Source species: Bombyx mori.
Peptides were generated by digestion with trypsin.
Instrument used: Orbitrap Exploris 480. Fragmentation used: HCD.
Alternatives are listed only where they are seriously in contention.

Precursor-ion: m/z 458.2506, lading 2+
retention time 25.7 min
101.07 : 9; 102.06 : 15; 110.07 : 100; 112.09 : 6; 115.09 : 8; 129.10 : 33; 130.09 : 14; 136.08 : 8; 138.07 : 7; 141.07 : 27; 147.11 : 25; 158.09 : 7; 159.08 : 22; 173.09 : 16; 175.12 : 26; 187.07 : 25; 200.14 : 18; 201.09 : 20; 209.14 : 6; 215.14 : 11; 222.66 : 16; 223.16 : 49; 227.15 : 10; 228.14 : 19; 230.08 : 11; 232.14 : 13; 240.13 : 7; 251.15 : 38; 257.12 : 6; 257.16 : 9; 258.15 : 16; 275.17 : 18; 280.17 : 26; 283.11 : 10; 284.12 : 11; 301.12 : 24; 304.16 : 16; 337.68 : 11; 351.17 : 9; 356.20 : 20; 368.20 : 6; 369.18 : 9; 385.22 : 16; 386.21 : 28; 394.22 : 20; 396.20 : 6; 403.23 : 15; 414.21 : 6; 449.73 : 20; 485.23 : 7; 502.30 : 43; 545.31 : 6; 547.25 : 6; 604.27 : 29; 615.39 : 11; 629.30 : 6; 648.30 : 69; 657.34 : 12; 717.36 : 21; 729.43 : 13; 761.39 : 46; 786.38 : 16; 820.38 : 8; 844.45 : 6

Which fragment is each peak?
147.11 [y1 +K]; 275.17 [y2 +Q]; 403.23 [y3 +Q]; 502.30 [y4 +V]; 615.39 [y5 +I]; 729.43 [y6 +N]; 187.07 [b2 +AD]; 301.12 [b3 +N]; 129.10 [y1-H2O]; 130.09 [y1-NH3]; 257.16 [y2-H2O]; 258.15 [y2-NH3]; 385.22 [y3-H2O]; 386.21 [y3-NH3]; 159.08 [a2]; 356.20 [internal-VQQ]; 101.07 [immonium Q]

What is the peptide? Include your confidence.
ADNIVQQK, almost certain

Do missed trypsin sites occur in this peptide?
No.